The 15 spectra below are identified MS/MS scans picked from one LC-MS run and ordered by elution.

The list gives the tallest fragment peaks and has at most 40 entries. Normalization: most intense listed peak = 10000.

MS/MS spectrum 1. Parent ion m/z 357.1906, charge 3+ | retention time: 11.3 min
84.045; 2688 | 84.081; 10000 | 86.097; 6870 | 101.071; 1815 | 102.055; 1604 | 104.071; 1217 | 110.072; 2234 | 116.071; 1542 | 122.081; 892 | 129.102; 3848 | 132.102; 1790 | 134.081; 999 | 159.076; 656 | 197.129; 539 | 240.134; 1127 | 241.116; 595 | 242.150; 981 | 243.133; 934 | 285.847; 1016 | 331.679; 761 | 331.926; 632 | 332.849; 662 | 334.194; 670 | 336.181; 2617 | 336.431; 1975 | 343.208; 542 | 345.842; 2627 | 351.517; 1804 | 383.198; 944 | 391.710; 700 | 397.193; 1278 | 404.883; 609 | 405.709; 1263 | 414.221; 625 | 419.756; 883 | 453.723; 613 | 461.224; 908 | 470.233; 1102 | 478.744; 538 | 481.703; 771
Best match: KEKEASHQL
Confidence in the match: strong
Close rivals: none in contention
Explained intensity: 56%
Backbone bonds with an ion: 2 of 8
Source protein: Early endosome antigen 1 (EEA1, Q15075)
Location: 921-929
Taxon: Homo sapiens
Residues the ladder does not order: K1-H7
Fragment ions: {"132.102": "y1", "405.709": "b7²⁺", "242.150": "y2-H2O", "243.133": "y2-NH3", "240.134": "b2-H2O", "241.116": "b2-NH3", "397.193": "b7-NH3²⁺", "461.224": "b8-NH3²⁺", "351.517": "parent-NH3³⁺", "84.045": "immonium E-H2O", "84.081": "immonium K-NH3", "86.097": "immonium L/I", "101.071": "immonium Q", "102.055": "immonium E", "110.072": "immonium H"}

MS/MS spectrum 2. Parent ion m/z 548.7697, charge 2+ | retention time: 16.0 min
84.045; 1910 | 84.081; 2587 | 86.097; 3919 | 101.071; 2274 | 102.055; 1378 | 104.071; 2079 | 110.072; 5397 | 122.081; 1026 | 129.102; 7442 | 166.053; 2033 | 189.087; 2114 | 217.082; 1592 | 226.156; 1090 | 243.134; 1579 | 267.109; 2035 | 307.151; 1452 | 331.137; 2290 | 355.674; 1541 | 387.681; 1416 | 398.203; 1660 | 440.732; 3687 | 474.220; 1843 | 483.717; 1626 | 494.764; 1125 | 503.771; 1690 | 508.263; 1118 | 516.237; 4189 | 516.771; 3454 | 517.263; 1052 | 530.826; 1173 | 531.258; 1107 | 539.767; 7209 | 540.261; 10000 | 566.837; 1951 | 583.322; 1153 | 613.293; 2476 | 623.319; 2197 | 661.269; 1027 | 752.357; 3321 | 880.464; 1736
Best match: SEKETRSIM(ox)
Confidence in the match: very strong
Close rivals: none in contention
Explained intensity: 39%
Backbone bonds with an ion: 4 of 8
Source protein: Phosphorylase b kinase gamma catalytic chain, liver/testis isoform (PHKG2, P15735)
Location: 126-134
Taxon: Homo sapiens
Residues the ladder does not order: S1-E2, T5-I8
Fragment ions: {"166.053": "y1", "623.319": "y5", "752.357": "y6", "880.464": "y7", "440.732": "y7²⁺", "217.082": "b2", "474.220": "b4", "189.087": "a2", "516.771": "parent-CH4SO²⁺", "539.767": "parent-H2O²⁺", "84.045": "immonium E-H2O", "84.081": "immonium K-NH3", "86.097": "immonium L/I", "102.055": "immonium E"}

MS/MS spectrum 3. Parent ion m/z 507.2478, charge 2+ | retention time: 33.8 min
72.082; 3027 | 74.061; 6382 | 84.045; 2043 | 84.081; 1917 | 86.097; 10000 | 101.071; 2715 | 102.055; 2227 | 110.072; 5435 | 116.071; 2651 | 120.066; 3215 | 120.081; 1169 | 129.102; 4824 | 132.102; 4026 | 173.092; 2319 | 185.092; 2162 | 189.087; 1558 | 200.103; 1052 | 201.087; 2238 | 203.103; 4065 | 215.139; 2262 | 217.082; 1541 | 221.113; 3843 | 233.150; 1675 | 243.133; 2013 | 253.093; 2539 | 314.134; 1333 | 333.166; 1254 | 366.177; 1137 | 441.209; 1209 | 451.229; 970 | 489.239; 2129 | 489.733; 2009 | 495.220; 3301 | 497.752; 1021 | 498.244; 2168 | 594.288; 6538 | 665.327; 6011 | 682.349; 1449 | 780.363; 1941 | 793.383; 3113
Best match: HDLEVAQTT
Confidence in the match: very strong
Close rivals: none in contention
Explained intensity: 66%
Backbone bonds with an ion: 7 of 8
Source protein: GTP-binding nuclear protein Ran (RAN, P62826)
Location: 199-207
Taxon: Homo sapiens
Residues the ladder does not order: H1-D2
Fragment ions: {"120.066": "y1", "221.113": "y2", "253.093": "b2", "366.177": "b3", "495.220": "b4", "594.288": "b5", "665.327": "b6", "333.166": "b6²⁺", "793.383": "b7", "102.055": "y1-H2O", "203.103": "y2-H2O", "498.244": "parent-H2O²⁺", "200.103": "int(AQ)", "215.139": "int(LE-CO)", "243.133": "int(LE)", "72.082": "immonium V", "74.061": "immonium T", "84.045": "immonium E-H2O", "86.097": "immonium L/I", "101.071": "immonium Q", "110.072": "immonium H"}

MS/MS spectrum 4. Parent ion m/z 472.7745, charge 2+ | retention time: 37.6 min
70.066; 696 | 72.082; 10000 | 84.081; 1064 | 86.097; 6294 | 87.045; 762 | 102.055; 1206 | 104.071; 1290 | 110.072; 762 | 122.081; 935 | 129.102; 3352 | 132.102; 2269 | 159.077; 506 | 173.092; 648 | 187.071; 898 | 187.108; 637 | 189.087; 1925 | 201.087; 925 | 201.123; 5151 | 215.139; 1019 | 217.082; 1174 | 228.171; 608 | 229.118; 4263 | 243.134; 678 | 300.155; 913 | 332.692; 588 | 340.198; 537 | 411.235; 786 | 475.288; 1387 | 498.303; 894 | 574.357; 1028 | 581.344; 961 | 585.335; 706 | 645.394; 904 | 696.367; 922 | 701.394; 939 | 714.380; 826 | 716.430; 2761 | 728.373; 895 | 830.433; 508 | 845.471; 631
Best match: VEAAVKQSL
Confidence in the match: very strong
Close rivals: none in contention
Explained intensity: 63%
Backbone bonds with an ion: 6 of 8
Source protein: Pre-mRNA-splicing factor ATP-dependent RNA helicase PRP16 (DHX38, Q92620)
Location: 724-732
Taxon: Homo sapiens
Residues the ladder does not order: K6-S8
Fragment ions: {"132.102": "y1", "475.288": "y4", "574.357": "y5", "645.394": "y6", "716.430": "y7", "845.471": "y8", "229.118": "b2", "300.155": "b3", "201.123": "a2", "173.092": "int(EA-CO)", "201.087": "int(EA)", "228.171": "int(VK)", "72.082": "immonium V", "84.081": "immonium K-NH3", "86.097": "immonium L/I", "102.055": "immonium E"}

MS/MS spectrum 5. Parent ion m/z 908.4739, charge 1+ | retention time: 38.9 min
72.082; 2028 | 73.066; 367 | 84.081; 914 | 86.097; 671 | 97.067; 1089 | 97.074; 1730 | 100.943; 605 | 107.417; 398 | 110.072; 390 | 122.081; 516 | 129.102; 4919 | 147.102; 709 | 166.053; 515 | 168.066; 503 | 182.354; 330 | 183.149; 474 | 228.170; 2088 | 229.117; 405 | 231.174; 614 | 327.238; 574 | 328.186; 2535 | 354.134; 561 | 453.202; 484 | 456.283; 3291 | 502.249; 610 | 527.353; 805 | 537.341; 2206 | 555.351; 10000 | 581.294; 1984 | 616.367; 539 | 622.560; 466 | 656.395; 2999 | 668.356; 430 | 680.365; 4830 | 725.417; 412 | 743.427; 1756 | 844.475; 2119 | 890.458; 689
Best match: IDVKVTSM(ox)
Confidence in the match: very strong
Close rivals: none in contention
Explained intensity: 75%
Backbone bonds with an ion: 6 of 7
Source protein: Putative phospholipase B-like 2 (PLBD2, Q8NHP8)
Location: 531-538
Taxon: Homo sapiens
Residues the ladder does not order: I1-D2
Fragment ions: {"166.053": "y1", "354.134": "y3", "453.202": "y4", "581.294": "y5", "680.365": "y6", "229.117": "b2", "328.186": "b3", "456.283": "b4", "555.351": "b5", "656.395": "b6", "743.427": "b7", "616.367": "y6-CH4SO", "537.341": "b5-H2O", "725.417": "b7-H2O", "527.353": "a5", "844.475": "parent-CH4SO", "890.458": "parent-H2O", "228.170": "int(VK)", "327.238": "int(VKV)", "72.082": "immonium V", "84.081": "immonium K-NH3", "86.097": "immonium L/I"}

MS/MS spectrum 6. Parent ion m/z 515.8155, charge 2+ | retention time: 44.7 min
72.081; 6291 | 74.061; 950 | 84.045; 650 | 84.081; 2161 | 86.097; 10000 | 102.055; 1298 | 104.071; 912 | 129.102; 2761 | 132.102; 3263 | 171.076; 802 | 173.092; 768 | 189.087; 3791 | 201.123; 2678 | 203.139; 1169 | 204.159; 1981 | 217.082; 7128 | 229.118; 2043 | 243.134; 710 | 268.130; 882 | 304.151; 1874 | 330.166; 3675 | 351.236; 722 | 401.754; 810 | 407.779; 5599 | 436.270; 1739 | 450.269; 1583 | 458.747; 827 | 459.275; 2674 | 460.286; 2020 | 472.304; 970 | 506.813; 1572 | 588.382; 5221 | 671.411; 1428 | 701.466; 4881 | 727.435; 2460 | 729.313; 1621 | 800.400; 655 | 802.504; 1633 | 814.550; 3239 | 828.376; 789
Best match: SELLKRTAL
Confidence in the match: very strong
Close rivals: none in contention
Explained intensity: 64%
Backbone bonds with an ion: 7 of 8
Source protein: Origin recognition complex subunit 4 (ORC4, O43929)
Location: 48-56
Taxon: Homo sapiens
Residues the ladder does not order: R6-T7
Fragment ions: {"132.102": "y1", "203.139": "y2", "460.286": "y4", "588.382": "y5", "701.466": "y6", "351.236": "y6²⁺", "814.550": "y7", "407.779": "y7²⁺", "472.304": "y8²⁺", "217.082": "b2", "330.166": "b3", "450.269": "b8²⁺", "189.087": "a2", "506.813": "parent-H2O²⁺", "173.092": "int(TA)", "243.134": "int(EL)", "74.061": "immonium T", "84.045": "immonium E-H2O", "84.081": "immonium K-NH3", "86.097": "immonium L/I", "102.055": "immonium E"}

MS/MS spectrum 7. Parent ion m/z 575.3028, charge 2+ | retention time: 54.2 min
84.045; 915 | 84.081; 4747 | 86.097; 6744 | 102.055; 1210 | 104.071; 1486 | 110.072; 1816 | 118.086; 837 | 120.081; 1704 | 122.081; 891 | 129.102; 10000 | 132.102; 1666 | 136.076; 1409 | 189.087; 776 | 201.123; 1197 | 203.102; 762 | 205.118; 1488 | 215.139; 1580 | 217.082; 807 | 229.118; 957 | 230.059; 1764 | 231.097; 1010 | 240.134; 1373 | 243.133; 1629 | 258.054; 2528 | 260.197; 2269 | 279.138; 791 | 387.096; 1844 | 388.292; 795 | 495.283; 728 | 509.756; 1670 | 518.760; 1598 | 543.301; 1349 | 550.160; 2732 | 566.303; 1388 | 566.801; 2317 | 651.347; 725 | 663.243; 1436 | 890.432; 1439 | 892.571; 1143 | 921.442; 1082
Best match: KESYILHM(ox)I
Confidence in the match: strong
Close rivals: none in contention
Explained intensity: 37%
Backbone bonds with an ion: 2 of 8
Source protein: Phospholipase ABHD3 (ABHD3, Q8WU67)
Location: 153-161
Taxon: Homo sapiens
Residues the ladder does not order: K1-H7
Fragment ions: {"132.102": "y1", "279.138": "y2", "509.756": "b8²⁺", "215.139": "y2-CH4SO", "240.134": "b2-H2O", "543.301": "parent-CH4SO²⁺", "566.303": "parent-H2O²⁺", "84.045": "immonium E-H2O", "84.081": "immonium K-NH3", "86.097": "immonium L/I", "102.055": "immonium E", "110.072": "immonium H", "136.076": "immonium Y"}

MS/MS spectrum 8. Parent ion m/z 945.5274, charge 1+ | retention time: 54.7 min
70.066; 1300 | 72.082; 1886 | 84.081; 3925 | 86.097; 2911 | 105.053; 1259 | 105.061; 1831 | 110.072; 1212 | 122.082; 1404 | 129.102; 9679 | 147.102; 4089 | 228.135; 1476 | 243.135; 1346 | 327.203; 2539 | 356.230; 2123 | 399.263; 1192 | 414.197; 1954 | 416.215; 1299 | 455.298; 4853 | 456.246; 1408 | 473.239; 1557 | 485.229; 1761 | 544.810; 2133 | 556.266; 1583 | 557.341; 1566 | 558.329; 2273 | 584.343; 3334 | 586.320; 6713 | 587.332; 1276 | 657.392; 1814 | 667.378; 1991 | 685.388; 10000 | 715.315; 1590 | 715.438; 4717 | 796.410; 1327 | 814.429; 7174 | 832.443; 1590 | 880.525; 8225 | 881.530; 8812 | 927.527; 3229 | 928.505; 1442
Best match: TEKGGLVEI
Confidence in the match: very strong
Close rivals: none in contention
Explained intensity: 48%
Backbone bonds with an ion: 7 of 8
Source protein: AT-rich interactive domain-containing protein 3B (ARID3B, Q8IVW6)
Location: 257-265
Taxon: Homo sapiens
Residues the ladder does not order: T1-E2
Fragment ions: {"587.332": "y6", "715.438": "y7", "416.215": "b4", "473.239": "b5", "586.320": "b6", "685.388": "b7", "814.429": "b8", "243.135": "y2-H2O", "667.378": "b7-H2O", "796.410": "b8-H2O", "657.392": "a7", "927.527": "parent-H2O", "928.505": "parent-NH3", "228.135": "int(GGL)", "327.203": "int(GGLV)", "356.230": "int(KGGL)", "72.082": "immonium V", "84.081": "immonium K-NH3", "86.097": "immonium L/I"}

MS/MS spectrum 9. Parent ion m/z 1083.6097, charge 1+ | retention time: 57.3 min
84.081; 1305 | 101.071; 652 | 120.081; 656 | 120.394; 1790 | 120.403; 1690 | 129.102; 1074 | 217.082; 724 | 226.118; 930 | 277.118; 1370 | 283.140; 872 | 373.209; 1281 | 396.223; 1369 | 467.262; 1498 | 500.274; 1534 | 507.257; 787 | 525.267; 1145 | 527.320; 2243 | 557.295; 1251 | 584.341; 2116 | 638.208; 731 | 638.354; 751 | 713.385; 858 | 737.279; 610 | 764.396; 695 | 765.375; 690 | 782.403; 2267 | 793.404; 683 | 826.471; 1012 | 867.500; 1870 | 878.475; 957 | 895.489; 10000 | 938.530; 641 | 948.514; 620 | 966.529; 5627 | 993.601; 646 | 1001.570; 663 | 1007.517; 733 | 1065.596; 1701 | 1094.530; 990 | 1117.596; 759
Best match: KELEGPQIAV
Confidence in the match: very strong
Close rivals: none in contention
Explained intensity: 66%
Backbone bonds with an ion: 7 of 9
Source protein: ADP-ribosylation factor-binding protein GGA3 (GGA3, Q9NZ52)
Location: 38-47
Taxon: Homo sapiens
Residues the ladder does not order: K1-E2, P6-Q7
Fragment ions: {"527.320": "y5", "584.341": "y6", "713.385": "y7", "826.471": "y8", "500.274": "b4", "557.295": "b5", "782.403": "b7", "895.489": "b8", "966.529": "b9", "764.396": "b7-H2O", "765.375": "b7-NH3", "948.514": "b9-H2O", "867.500": "a8", "938.530": "a9", "1065.596": "parent-H2O", "226.118": "int(PQ)", "283.140": "int(GPQ)", "396.223": "int(GPQI)", "84.081": "immonium K-NH3", "101.071": "immonium Q"}

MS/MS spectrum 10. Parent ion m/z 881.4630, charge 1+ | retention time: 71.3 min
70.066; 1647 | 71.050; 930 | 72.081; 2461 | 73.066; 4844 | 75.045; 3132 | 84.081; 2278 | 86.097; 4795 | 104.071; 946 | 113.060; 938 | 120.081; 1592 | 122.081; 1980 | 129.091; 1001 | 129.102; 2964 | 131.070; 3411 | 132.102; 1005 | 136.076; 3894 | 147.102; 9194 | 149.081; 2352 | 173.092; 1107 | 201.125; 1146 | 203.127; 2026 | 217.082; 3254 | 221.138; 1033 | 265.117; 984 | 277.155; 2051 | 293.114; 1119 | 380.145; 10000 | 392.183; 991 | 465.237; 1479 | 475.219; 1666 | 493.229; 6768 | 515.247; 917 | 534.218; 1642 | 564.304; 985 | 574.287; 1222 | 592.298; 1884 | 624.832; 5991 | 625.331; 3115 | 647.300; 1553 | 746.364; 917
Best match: SEYLVTAV
Confidence in the match: strong
Close rivals: none in contention
Explained intensity: 39%
Backbone bonds with an ion: 4 of 7
Source protein: Protein-S-isoprenylcysteine O-methyltransferase (ICMT, O60725)
Location: 106-113
Taxon: Homo sapiens
Residues the ladder does not order: S1-E2, T6-V8
Fragment ions: {"217.082": "b2", "380.145": "b3", "493.229": "b4", "592.298": "b5", "475.219": "b4-H2O", "574.287": "b5-H2O", "746.364": "b7-H2O", "465.237": "a4", "564.304": "a5", "72.081": "immonium V", "86.097": "immonium L/I", "136.076": "immonium Y"}

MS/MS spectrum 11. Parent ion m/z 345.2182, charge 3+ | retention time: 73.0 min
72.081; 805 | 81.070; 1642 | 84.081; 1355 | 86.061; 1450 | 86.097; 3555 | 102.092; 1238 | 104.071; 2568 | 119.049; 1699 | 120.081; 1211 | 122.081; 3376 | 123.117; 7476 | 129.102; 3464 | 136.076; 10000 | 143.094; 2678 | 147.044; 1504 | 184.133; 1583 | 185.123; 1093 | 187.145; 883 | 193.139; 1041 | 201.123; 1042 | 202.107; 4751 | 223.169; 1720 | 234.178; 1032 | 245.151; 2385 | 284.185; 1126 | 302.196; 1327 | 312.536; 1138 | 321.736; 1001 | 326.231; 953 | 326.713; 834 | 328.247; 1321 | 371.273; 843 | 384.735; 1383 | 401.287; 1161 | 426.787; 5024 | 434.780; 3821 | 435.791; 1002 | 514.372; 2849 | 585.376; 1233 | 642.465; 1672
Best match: YEVKLRLL
Confidence in the match: very strong
Close rivals: none in contention
Explained intensity: 34%
Backbone bonds with an ion: 5 of 7
Source protein: Helicase MOV-10 (MOV10, Q9HCE1)
Location: 336-343
Taxon: Homo sapiens
Residues the ladder does not order: R6-L8
Fragment ions: {"401.287": "y3", "514.372": "y4", "642.465": "y5", "321.736": "y5²⁺", "371.273": "y6²⁺", "435.791": "y7²⁺", "426.787": "y7-H2O²⁺", "72.081": "immonium V", "84.081": "immonium K-NH3", "86.097": "immonium L/I", "136.076": "immonium Y"}

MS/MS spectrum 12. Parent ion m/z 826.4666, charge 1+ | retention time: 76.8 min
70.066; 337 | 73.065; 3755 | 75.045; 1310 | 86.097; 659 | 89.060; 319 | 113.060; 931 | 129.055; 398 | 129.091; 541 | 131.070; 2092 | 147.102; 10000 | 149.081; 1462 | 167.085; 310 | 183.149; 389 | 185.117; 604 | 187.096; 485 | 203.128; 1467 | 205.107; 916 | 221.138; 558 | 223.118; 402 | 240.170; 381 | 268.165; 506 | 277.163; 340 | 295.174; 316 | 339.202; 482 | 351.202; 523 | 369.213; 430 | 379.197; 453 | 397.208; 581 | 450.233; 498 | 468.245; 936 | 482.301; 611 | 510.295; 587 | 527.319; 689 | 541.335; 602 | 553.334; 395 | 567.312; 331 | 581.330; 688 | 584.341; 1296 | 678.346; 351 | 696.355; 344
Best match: IEGPIANL
Confidence in the match: very strong
Close rivals: none in contention
Explained intensity: 20%
Backbone bonds with an ion: 5 of 7
Source protein: Cilia- and flagella-associated protein 36 (CFAP36, Q96G28)
Location: 254-261
Taxon: Homo sapiens
Residues the ladder does not order: I1-E2, N7-L8
Fragment ions: {"527.319": "y5", "584.341": "y6", "397.208": "b4", "510.295": "b5", "581.330": "b6", "567.312": "y6-NH3", "696.355": "y7-NH3", "379.197": "b4-H2O", "678.346": "b7-NH3", "369.213": "a4", "482.301": "a5", "553.334": "a6", "70.066": "immonium P", "86.097": "immonium L/I"}

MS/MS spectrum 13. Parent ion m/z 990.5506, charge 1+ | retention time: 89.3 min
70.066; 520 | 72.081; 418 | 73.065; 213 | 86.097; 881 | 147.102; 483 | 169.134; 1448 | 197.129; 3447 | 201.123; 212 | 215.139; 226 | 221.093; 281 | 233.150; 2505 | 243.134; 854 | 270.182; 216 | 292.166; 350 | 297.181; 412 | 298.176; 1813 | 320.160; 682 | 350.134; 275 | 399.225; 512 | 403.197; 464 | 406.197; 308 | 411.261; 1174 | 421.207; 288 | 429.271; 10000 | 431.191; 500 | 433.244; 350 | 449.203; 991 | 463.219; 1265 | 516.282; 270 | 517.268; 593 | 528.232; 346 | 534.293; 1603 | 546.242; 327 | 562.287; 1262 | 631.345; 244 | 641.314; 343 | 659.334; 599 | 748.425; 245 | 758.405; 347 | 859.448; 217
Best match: LEYGVPVTL
Confidence in the match: very strong
Close rivals: none in contention
Explained intensity: 85%
Backbone bonds with an ion: 7 of 8
Source protein: 6-phosphogluconate dehydrogenase, decarboxylating (PGD, P52209)
Location: 272-280
Taxon: Homo sapiens
Residues the ladder does not order: L1-E2
Fragment ions: {"233.150": "y2", "429.271": "y4", "748.425": "y7", "243.134": "b2", "406.197": "b3", "463.219": "b4", "562.287": "b5", "659.334": "b6", "758.405": "b7", "859.448": "b8", "411.261": "y4-H2O", "215.139": "a2", "534.293": "a5", "631.345": "a6", "169.134": "int(VP-CO)", "197.129": "int(VP)", "201.123": "int(VT)", "221.093": "int(YG)", "298.176": "int(PVT)", "320.160": "int(YGV)", "350.134": "int(EYG)", "449.203": "int(EYGV)", "70.066": "immonium P", "72.081": "immonium V", "86.097": "immonium L/I"}

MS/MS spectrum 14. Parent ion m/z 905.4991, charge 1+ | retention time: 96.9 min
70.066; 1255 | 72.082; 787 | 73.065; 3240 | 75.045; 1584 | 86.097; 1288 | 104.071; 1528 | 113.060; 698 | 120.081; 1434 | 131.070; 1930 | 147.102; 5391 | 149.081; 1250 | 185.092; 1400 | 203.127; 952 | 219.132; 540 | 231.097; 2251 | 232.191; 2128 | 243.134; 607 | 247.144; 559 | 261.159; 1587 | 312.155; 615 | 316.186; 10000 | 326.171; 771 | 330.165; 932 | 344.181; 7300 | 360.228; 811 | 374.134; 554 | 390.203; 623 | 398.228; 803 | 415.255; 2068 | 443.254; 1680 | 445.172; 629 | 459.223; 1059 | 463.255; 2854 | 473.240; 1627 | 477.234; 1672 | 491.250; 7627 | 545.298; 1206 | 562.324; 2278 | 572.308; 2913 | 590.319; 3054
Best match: TELFVPSL
Confidence in the match: very strong
Close rivals: none in contention
Explained intensity: 65%
Backbone bonds with an ion: 5 of 7
Source protein: von Hippel-Lindau disease tumor suppressor (VHL, P40337)
Location: 133-140
Taxon: Homo sapiens
Residues the ladder does not order: T1-E2, S7-L8
Fragment ions: {"219.132": "y2", "316.186": "y3", "415.255": "y4", "562.324": "y5", "231.097": "b2", "344.181": "b3", "491.250": "b4", "590.319": "b5", "473.240": "b4-H2O", "572.308": "b5-H2O", "463.255": "a4", "185.092": "int(PS)", "243.134": "int(EL)", "247.144": "int(FV)", "261.159": "int(LF)", "360.228": "int(LFV)", "390.203": "int(ELF)", "70.066": "immonium P", "72.082": "immonium V", "86.097": "immonium L/I", "120.081": "immonium F"}

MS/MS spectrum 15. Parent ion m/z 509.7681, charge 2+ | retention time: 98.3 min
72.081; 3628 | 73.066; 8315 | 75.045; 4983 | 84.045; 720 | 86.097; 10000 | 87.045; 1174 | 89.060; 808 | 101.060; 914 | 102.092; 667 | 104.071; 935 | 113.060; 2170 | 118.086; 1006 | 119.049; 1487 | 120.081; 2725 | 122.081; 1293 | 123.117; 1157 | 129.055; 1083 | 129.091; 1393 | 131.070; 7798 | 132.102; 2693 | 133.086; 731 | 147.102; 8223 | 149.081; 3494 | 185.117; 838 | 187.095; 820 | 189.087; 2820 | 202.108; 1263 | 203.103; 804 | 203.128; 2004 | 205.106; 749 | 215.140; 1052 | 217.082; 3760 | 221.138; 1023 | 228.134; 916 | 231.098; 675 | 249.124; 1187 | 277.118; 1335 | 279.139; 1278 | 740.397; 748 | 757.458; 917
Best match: FELGPPVM(ox)L
Confidence in the match: strong
Close rivals: none in contention
Explained intensity: 28%
Backbone bonds with an ion: 3 of 8
Source protein: Interferon-related developmental regulator 1 (IFRD1, O00458)
Location: 399-407
Taxon: Homo sapiens
Residues the ladder does not order: F1-E2, L3-V7
Fragment ions: {"132.102": "y1", "279.139": "y2", "277.118": "b2", "740.397": "b7", "215.140": "y2-CH4SO", "249.124": "a2", "72.081": "immonium V", "84.045": "immonium E-H2O", "86.097": "immonium L/I", "120.081": "immonium F"}

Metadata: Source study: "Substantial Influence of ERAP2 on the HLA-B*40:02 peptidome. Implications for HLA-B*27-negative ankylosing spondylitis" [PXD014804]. Sample organism: Homo sapiens. Recorded for this sample: strain: HMy2.C1R transfected with HLA-B*40:02; material: B lymphoblastoid cells; extract: HLA class I-bound peptides (W6/32 immunoaffinity, acid elution). Protease: none. Fragmentation was carried out by HCD, with Q Exactive as the instrument.